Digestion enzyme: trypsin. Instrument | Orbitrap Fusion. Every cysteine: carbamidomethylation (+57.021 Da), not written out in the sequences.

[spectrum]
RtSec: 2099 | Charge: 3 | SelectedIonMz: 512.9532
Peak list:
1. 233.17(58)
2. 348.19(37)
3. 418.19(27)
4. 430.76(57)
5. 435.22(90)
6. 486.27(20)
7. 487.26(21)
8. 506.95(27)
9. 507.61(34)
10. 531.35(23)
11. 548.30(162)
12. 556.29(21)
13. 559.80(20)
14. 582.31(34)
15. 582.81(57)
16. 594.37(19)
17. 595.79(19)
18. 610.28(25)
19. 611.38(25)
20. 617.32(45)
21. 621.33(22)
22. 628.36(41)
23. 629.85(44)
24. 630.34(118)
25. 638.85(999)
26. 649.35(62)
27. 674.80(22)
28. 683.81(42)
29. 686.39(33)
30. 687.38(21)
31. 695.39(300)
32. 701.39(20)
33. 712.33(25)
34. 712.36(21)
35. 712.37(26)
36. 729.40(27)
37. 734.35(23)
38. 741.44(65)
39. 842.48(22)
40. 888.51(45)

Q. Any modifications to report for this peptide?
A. No.

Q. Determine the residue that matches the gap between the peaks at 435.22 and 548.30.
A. Peak-to-peak difference 113.08; matches leucine or isoleucine (L/I), residue mass 113.08.

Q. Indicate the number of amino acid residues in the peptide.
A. 13 residues long.

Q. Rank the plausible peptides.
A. FIIRPNFTLSSNK, 99%

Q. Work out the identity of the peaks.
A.
- y3, 348.19
- y4-NH3, 418.19
- y4, 435.22
- b8-H2O 2+, 486.27
- precursor-H2O 3+, 506.95
- y5, 548.30
- y10 2+, 582.31
- b11-H2O 2+, 629.85
- b11-NH3 2+, 630.34
- b11 2+, 638.85
- y6, 649.35
- y12-H2O 2+, 686.39
- y12 2+, 695.39
- b6, 741.44
- b7, 888.51

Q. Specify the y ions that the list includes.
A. y3, y4, y5, y6, y10 and y12.

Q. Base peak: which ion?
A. The m/z 638.85 peak is b11 2+, meaning the first 11 residues (FIIRPNFTLSS), charge 2+.

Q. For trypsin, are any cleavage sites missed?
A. Zero missed sites.

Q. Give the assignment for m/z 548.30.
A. The peak at m/z 548.30 is assigned to y5, which represents the last 5 residues (LSSNK), charge 1+.